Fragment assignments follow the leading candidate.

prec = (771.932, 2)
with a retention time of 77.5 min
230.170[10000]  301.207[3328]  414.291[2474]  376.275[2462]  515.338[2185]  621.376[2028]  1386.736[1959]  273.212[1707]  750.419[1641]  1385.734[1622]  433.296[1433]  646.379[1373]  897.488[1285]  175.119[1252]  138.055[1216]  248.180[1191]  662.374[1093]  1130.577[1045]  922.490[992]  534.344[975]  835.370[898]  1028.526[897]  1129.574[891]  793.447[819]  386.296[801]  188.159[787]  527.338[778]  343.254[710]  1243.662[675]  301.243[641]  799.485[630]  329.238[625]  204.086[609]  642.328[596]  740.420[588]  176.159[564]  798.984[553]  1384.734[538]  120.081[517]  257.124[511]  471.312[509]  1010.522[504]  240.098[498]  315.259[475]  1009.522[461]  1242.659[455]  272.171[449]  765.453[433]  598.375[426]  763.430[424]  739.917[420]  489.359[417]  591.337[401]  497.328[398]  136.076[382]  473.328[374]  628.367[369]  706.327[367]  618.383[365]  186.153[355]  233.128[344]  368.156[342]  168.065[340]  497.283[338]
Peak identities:
376.275  y(1) +K[+229.1629]
433.296  y(2) +G
534.344  y(3) +T
621.376  y(4) +S
750.419  y(5) +E
897.488  y(6) +F
1028.526  y(7) +M
1129.574  y(8) +T
1242.659  y(9) +L
301.207  b(1) +[+229.1629]-A
414.291  b(2) +L
515.338  b(3) +T
646.379  b(4) +M
793.447  b(5) +F
922.490  b(6) +E
1009.522  b(7) +S
1010.522  y(7)-H2O
497.328  b(3)-H2O
628.367  b(4)-H2O
273.212  a(1)
386.296  a(2)
618.383  a(4)
765.453  a(5)
120.081  F immonium
230.170  tag ion
1130.577  y(8) M+1
1243.662  y(9) M+1
Match: [+229.1629]-ALTMFESTGK[+229.1629] (confident, 99%)
Explained intensity: 63%; Bond coverage: 9 of 9; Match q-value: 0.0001; Neutral mass: 1541.849 Da; Stretches of unproven order: none

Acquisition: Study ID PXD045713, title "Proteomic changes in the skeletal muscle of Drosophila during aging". Organism of origin: Drosophila melanogaster. Sample details: run type: fraction series; strain: w1118; material: thorax (skeletal muscle), male; mixed conditions: age 1 week and 8 weeks; fraction: 6. The enzyme used for digestion was trypsin. Precursors were fragmented using HCD; instrument: Orbitrap Fusion.